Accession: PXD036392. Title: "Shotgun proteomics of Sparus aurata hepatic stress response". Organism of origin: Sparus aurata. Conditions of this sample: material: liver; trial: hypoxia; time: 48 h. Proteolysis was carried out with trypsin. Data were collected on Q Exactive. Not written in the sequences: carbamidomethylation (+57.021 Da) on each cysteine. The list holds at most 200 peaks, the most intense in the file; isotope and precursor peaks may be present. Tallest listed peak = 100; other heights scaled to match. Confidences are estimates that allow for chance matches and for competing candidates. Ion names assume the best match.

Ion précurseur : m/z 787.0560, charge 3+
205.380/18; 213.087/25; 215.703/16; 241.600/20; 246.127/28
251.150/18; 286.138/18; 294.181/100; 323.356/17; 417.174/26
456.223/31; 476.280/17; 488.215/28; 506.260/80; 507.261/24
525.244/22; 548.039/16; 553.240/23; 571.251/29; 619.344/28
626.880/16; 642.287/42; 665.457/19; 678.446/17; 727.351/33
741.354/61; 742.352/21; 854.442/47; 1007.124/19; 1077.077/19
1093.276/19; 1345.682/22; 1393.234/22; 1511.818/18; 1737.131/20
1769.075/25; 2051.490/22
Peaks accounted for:
213.087: int(PD)
251.150: int(HL)
286.138: int(DAV)
294.181: y2+
417.174: int(PGFD)
456.223: b5+
488.215: int(PGFDA)
506.260: y4+
507.261: y4+ iso1
553.240: b6-H2O+
571.251: b6+
619.344: y5+
642.287: b7+
741.354: b8+
742.352: b8+ iso1
854.442: b9+
1345.682: y12+
Putative IDs:
1. PGPGFDAVICLGNSFAHLPDFK	fairly high, 90%
Elemental formula: C109H159N27O30S; Matched intensity: 61%; Bonds covered: 9 of 21; From protein: Glycine N-methyltransferase (GNMT, A0A671WPK4); Protein positions: 129-150; Species: Sparus aurata